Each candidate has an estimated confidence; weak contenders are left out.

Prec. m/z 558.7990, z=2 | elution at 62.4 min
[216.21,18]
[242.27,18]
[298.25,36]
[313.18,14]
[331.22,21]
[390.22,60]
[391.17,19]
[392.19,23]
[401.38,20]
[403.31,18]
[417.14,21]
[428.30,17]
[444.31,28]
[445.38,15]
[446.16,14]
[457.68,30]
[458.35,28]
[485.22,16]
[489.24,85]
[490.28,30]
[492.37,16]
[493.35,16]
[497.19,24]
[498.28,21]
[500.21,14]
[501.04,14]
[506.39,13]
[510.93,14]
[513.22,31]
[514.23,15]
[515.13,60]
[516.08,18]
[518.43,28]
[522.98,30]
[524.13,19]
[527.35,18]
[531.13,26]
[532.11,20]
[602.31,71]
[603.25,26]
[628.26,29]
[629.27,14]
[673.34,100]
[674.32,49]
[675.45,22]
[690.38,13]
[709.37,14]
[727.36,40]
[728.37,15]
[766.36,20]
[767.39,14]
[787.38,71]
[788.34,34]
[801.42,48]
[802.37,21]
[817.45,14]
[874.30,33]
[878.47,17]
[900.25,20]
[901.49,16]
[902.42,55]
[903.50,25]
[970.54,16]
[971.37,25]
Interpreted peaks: y3 (390.22), y4 (489.24), y5 (602.31), y6 (673.34), y7 (801.42), y7²⁺ (401.38), b4 (444.31), b5 (515.13), b6 (628.26), b7 (727.36), b9 (970.54), b5-H2O (497.19), b7-H2O (709.37), y3 M+1 (391.17), y4 M+1 (490.28), b5 M+1 (516.08), y5 M+1 (603.25), b6 M+1 (629.27), y6 M+1 (674.32), b7 M+1 (728.37), y7 M+1 (802.37)
Rank 1: DSLQAIVNEK, 0.99
Modifications: none; Molecular formula: C47H81N13O18; Intensity explained: 45%; Protein: Medium-chain acyl-CoA ligase ACSF2, mitochondrial (Acsf2, Q9VMR6); Position in protein: 310-319; Neutral mass: 1115.583 Da; Order taken from the database: D1-L3, N8-E9

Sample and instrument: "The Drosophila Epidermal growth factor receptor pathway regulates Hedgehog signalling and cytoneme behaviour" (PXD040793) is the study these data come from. The sample was taken from Drosophila melanogaster. The study asks how the EGFR pathway regulates Hedgehog signalling and cytoneme behaviour in Drosophila epithelia, with a focus on the Hh co-receptor Ihog. To find Ihog-binding proteins, larvae expressing Ihog-RFP or RFP alone were lysed, the tagged proteins were pulled down with RFP-Trap beads, and the co-precipitated proteins were identified by LC-MS/MS. Recorded for this sample: material: whole larvae; genotype: act-Gal4, Gal80ts > UAS-Ihog-RFP; treatment: RFP-Trap pull-down of Ihog-RFP; time: 18 h transgene expression; extract: RFP-Trap immunoprecipitate. The digesting enzyme was trypsin. Instrument = LTQ Orbitrap Velos; fragmentation = CID. The fragment scans are low resolution (about ±0.5 m/z).